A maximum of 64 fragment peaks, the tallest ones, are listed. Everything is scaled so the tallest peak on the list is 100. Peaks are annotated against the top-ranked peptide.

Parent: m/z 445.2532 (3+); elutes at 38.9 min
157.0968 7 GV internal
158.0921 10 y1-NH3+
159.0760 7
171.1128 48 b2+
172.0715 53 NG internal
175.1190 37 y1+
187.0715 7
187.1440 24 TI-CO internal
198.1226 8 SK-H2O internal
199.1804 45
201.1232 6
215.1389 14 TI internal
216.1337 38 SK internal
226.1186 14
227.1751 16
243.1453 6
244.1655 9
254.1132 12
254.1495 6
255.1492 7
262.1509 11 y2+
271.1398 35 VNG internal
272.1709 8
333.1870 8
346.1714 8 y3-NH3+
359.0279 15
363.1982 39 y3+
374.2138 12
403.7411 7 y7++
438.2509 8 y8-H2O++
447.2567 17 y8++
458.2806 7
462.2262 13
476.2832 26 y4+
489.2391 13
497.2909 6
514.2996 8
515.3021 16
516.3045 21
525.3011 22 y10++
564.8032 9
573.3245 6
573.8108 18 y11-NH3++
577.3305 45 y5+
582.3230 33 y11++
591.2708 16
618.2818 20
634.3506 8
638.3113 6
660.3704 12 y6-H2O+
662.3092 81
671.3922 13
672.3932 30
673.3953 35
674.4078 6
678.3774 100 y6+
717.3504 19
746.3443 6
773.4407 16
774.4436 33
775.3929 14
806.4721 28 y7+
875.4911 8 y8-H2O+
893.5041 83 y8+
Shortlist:
1. AVNGVSKTTITSR | confident, 99%
PTMs: none
Calculated monoisotopic mass: 1332.7361 Da
Error: +1.2 ppm
Protein: Outer membrane porin (SPO3430, Q5LMY2)
Protein's organism: Ruegeria pomeroyi
Measured neutral mass: 1332.738 Da

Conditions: Organisms in this study: Alteromonas macleodii and Ruegeria pomeroyi DSS-3. Experimental condition: strain: DSS-3; material: cells; medium: glucose + acetate. The protease used was trypsin. Mass spectrometer: Orbitrap Fusion.